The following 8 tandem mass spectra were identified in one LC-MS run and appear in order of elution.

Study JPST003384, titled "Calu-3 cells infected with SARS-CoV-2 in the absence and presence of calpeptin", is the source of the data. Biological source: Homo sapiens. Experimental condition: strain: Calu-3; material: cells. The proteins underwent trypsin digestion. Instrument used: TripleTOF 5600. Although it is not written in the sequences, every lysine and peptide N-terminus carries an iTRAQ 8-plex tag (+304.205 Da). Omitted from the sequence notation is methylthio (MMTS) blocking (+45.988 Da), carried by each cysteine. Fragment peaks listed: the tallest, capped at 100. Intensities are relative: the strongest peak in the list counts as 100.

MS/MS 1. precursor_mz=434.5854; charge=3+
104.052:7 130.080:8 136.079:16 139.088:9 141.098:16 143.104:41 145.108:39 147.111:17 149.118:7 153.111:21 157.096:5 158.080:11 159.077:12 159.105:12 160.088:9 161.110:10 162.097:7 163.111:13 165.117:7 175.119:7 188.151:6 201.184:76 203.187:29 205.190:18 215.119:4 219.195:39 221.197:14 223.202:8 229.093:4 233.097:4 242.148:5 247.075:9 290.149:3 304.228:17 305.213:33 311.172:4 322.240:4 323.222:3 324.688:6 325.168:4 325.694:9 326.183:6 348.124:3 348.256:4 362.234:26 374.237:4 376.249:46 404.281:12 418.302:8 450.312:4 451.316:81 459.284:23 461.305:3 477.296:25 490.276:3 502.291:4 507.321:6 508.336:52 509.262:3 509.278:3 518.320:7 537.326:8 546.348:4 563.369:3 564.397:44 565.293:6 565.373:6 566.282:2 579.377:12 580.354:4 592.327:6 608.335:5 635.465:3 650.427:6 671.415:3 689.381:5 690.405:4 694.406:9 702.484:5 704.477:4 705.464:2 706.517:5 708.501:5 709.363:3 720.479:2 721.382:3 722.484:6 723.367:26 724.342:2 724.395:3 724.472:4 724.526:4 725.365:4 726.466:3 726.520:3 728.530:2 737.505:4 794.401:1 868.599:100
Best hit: ATMDAGK
Probability correct: 99%
Other possibilities: nothing close
Modified residues: only the fixed ones | Protein's organism: Homo sapiens
Interpreted peaks:
y1 +K: 451.32
y2 +G: 508.34
y3 +A: 579.38
y4 +D: 694.41
b1 +A: 376.25
b2 +T: 477.30
b3 +M: 608.34
b4 +D: 723.37
b5 +A: 794.40
b2-18: 459.28
a1: 348.26
a3: 580.35
internal TMD: 348.12
imm(M): 104.05
intact tag: 305.21

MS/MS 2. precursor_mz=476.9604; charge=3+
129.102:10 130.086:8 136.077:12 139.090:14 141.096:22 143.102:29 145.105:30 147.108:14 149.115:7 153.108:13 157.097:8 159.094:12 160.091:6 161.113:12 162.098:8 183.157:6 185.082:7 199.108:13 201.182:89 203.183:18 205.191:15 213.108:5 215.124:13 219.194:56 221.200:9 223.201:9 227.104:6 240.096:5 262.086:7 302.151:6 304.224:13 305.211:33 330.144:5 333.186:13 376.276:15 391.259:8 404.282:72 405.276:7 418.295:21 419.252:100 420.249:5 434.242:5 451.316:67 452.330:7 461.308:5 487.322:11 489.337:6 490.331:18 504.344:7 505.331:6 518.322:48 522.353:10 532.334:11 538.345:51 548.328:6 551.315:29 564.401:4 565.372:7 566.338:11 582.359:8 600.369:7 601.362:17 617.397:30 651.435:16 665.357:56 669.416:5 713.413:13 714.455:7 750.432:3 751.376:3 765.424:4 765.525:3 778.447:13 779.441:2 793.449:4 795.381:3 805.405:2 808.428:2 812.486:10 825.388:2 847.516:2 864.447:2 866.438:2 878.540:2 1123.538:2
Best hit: VM[+15.9949]NLISK
Probability correct: 99%
Other possibilities: nothing close
Modified residues: oxidation on M2
Interpreted peaks:
y1 +K: 451.32
y2 +S: 538.35
y3 +I: 651.44
b1 +V: 404.28
b2 +M[+15.9949]: 551.32
b3 +N: 665.36
b4 +L: 778.45
b3-64: 601.36
intact tag: 305.21

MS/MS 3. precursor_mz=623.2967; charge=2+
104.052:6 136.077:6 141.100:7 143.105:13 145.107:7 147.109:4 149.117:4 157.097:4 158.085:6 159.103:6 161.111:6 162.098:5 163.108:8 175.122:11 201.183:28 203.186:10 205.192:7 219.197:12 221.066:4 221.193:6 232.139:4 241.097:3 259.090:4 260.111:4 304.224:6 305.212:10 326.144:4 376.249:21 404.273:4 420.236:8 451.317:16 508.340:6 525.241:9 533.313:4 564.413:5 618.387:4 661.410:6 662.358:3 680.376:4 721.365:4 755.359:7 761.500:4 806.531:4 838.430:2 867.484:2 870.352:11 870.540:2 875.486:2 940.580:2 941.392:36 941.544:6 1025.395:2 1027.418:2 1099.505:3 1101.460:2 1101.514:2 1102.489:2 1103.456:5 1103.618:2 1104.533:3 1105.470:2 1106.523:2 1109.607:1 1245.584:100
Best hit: ACVMMQGR
Probability correct: 90%
Other possibilities: nothing close
Modified residues: only the fixed ones | Protein's organism: Homo sapiens
Interpreted peaks:
y1 +R: 175.12
y2 +G: 232.14
y7: 870.35
b1 +A: 376.25
b2 +C: 525.24
b4 +VM: 755.36
parent: 1245.58
imm(M): 104.05
intact tag: 305.21

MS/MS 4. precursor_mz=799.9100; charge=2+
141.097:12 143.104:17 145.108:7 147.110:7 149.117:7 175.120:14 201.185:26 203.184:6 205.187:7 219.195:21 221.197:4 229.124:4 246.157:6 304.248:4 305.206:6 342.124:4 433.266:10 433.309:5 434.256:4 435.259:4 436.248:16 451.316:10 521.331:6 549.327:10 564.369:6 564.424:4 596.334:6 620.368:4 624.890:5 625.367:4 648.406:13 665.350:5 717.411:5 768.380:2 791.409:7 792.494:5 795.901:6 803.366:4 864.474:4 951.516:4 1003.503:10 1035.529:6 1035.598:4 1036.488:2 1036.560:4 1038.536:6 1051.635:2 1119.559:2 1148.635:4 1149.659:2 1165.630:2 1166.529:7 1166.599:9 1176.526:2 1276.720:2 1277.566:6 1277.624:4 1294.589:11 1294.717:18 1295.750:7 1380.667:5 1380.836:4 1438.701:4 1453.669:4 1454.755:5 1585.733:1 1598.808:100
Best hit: QYSLQNWEAR
Probability correct: 90%
Other possibilities: nothing close
Modified residues: only the fixed ones | Protein's organism: Homo sapiens
Interpreted peaks:
y1 +R: 175.12
y2 +A: 246.16
y6: 803.37
y8 +SL: 1003.50
b1 +Q: 433.27
b2 +Y: 596.33
b6: 1038.54
b3-18: 665.35
parent-17^2+: 791.41

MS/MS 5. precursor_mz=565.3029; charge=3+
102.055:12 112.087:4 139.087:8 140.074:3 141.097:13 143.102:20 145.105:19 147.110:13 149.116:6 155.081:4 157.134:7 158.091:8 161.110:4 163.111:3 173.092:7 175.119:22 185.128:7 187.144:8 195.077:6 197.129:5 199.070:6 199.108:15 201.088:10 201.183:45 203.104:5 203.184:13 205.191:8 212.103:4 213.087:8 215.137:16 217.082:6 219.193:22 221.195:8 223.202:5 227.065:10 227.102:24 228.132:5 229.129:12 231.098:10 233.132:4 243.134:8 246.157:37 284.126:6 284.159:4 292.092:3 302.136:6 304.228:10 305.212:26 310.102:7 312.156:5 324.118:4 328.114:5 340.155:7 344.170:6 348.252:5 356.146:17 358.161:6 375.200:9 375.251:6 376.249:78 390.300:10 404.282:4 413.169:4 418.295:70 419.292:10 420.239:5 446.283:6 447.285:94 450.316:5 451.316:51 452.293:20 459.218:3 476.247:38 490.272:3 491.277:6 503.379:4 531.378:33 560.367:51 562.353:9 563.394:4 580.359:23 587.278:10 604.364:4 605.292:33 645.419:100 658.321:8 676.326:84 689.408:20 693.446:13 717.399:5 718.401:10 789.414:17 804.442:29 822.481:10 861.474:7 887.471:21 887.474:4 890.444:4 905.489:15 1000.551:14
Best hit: AALEDTLAETEAR
Probability correct: 99%
Other possibilities: nothing close
Modified residues: only the fixed ones | Protein's organism: Homo sapiens
Interpreted peaks:
y1 +R: 175.12
y2 +A: 246.16
y3 +E: 375.20
y4 +T: 476.25
y5 +E: 605.29
y6 +A: 676.33
y7 +L: 789.41
y8 +T: 890.44
b1 +A: 376.25
b2 +A: 447.29
b3 +L: 560.37
b4 +E: 689.41
b5 +D: 804.44
b6 +T: 905.49
y1-17: 158.09
y2-17: 229.13
y4-17: 459.22
y5-18: 587.28
y6-18: 658.32
b6-18: 887.47
b7-18: 1000.55
a1: 348.25
a2: 419.29
internal AET-18: 284.13
internal AET: 302.14
internal LED: 358.16
imm(E): 102.06
imm(R-17): 112.09
intact tag: 305.21

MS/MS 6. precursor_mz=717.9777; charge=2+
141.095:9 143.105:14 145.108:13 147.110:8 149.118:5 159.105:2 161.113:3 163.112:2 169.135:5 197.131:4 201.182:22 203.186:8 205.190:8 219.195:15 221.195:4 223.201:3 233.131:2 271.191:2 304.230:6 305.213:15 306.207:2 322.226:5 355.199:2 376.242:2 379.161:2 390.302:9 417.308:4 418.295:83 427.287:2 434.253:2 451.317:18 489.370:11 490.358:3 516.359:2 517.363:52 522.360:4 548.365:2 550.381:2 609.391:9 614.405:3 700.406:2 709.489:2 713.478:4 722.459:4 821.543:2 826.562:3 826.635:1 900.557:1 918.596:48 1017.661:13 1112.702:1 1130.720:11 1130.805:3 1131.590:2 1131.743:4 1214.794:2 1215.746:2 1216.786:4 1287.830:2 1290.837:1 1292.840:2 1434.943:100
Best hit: LVPVLSAK
Probability correct: 99%
Other possibilities: nothing close
Modified residues: only the fixed ones | Protein's organism: Homo sapiens
Interpreted peaks:
y1 +K: 451.32
y2 +A: 522.36
y3 +S: 609.39
y4 +L: 722.46
y5 +V: 821.54
y6 +P: 918.60
y7 +V: 1017.66
b1 +L: 418.30
b2 +V: 517.36
b4 +PV: 713.48
b5 +L: 826.56
a1: 390.30
a2: 489.37
parent: 1434.94
intact tag: 305.21

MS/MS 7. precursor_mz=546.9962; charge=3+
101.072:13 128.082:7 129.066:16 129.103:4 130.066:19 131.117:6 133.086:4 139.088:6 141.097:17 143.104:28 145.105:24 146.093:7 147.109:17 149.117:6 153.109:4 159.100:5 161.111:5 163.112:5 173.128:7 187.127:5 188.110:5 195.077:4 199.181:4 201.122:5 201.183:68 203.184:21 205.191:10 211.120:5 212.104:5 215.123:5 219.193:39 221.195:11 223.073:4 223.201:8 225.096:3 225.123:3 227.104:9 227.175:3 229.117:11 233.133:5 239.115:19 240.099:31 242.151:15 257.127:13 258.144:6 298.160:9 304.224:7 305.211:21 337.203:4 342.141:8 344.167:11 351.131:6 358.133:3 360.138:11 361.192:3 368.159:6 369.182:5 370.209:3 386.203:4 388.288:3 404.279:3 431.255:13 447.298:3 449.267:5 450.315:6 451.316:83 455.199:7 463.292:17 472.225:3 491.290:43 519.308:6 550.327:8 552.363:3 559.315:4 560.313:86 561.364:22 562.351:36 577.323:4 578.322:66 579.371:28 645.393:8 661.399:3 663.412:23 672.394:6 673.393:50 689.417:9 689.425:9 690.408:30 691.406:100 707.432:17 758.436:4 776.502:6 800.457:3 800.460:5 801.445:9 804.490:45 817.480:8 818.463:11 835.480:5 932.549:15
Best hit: WSLLQQQK
Probability correct: 99%
Other possibilities: nothing close
Modified residues: only the fixed ones | Protein's organism: Homo sapiens
Interpreted peaks:
y1 +K: 451.32
y2 +Q: 579.37
y3 +Q: 707.43
b1 +W: 491.29
b2 +S: 578.32
b3 +L: 691.41
b4 +L: 804.49
b5 +Q: 932.55
y2-18: 561.36
y2-17: 562.35
y3-18: 689.43
y3-17: 690.41
y4-18: 817.48
y4-17: 818.46
b2-18: 560.31
b3-18: 673.39
a1: 463.29
a2: 550.33
a3: 663.41
internal SL-28: 173.13
internal LL-28: 199.18
internal SL: 201.12
internal LL: 227.18
internal LQ: 242.15
internal LQQ: 370.21
imm(Q): 101.07
intact tag: 305.21

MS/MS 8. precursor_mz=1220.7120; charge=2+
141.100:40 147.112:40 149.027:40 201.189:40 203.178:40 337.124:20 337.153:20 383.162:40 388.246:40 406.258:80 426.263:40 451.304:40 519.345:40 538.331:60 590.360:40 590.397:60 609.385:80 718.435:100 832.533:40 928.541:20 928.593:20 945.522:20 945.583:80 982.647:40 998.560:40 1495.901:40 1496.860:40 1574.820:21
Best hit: TLAQLNPESSLFIIASK
Probability correct: 90%
Other possibilities: nothing close
Modified residues: only the fixed ones | Protein's organism: Homo sapiens
Interpreted peaks:
y3 +ASK: 609.39
b1 +T: 406.26
b2 +L: 519.35
b4 +AQ: 718.44
b6 +LN: 945.58
b6-17: 928.54